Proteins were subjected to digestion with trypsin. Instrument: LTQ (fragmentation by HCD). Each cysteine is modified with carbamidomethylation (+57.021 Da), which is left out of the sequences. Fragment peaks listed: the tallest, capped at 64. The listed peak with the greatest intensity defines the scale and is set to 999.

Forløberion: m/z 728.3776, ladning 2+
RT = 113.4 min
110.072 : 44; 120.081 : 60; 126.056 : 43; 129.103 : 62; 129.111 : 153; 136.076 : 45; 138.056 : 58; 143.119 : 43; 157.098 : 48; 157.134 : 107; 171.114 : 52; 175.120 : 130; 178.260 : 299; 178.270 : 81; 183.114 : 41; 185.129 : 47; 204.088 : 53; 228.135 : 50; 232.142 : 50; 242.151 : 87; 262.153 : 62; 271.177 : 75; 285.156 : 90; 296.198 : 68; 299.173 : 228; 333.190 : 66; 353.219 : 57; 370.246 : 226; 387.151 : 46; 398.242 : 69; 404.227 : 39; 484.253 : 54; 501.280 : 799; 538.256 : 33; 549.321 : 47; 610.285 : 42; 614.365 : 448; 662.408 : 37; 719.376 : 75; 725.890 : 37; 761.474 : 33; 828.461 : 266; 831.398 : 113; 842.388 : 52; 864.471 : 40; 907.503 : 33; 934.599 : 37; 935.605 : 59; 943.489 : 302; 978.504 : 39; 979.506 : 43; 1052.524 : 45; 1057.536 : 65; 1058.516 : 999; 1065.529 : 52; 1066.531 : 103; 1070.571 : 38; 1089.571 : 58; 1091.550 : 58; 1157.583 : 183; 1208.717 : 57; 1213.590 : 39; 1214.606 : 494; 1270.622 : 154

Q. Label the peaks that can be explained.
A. 1058.516: y10, 501.280: y5, 1214.606: y12, 614.365: y6, 943.489: y9, 828.461: y8, 299.173: b4, 370.246: a5, 1157.583: y11, 175.120: y1, 242.151: b3, 719.376: prec-H2O^2, 271.177: a4, 398.242: b5, 333.190: y3, 129.103: int GV-CO, 262.153: y2, 353.219: int IPAA, 484.253: y5-NH3, 171.114: int GI, 842.388: b9, 228.135: int GIG, 157.098: int GV, 387.151: int GVDN(deam), 1052.524: b11, 143.119: int GI-CO, 610.285: b7-H2O, 404.227: y4

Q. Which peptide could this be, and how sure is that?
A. AGIGVDN(deam)VDIPAASR - 0.99

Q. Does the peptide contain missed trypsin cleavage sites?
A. No site was missed.

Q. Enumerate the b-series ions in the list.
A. b3, b4, b5, b9 and b11.

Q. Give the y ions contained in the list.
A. y1, y2, y3, y4, y5, y6, y8, y9, y10, y11 and y12.